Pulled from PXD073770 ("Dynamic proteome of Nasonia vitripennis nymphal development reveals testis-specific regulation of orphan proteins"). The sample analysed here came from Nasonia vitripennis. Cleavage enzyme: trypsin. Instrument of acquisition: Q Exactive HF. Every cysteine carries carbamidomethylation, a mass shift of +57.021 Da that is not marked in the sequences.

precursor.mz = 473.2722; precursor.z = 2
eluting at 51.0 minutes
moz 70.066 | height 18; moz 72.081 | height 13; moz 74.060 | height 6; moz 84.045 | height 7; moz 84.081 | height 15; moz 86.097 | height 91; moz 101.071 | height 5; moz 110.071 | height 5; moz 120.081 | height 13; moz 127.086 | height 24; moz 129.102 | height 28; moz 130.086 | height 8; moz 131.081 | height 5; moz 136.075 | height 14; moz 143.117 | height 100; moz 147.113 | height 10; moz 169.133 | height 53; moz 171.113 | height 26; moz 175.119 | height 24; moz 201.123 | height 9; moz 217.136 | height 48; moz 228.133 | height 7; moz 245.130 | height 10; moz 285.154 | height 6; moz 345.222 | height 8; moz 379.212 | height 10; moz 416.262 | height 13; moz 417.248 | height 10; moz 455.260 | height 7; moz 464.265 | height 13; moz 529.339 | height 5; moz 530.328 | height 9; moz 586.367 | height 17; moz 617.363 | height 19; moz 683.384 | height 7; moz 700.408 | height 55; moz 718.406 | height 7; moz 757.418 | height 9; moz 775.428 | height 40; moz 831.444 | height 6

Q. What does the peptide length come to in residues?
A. A total of 9 residues.

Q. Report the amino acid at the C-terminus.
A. Arginine (R)

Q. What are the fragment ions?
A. {"y1+ +R": 175.119, "y3+ +LE": 417.248, "y4+ +L": 530.328, "y5+ +S": 617.363, "y6+ +T": 718.406, "y7+ +G": 775.428, "b2+ +GL": 171.113, "b3+ +G": 228.133, "y7-H2O+": 757.418, "y7-H2O++": 379.212, "a2+": 143.117, "parent-H2O++": 464.265, "internal SL": 201.123, "T immonium": 74.060, "E-H2O immonium": 84.045, "L/I immonium": 86.097}

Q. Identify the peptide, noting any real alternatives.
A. GLGTSLLER, 99%

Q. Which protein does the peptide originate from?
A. RNA helicase (100680149, A0A7M7GCF6), residues 635 to 643.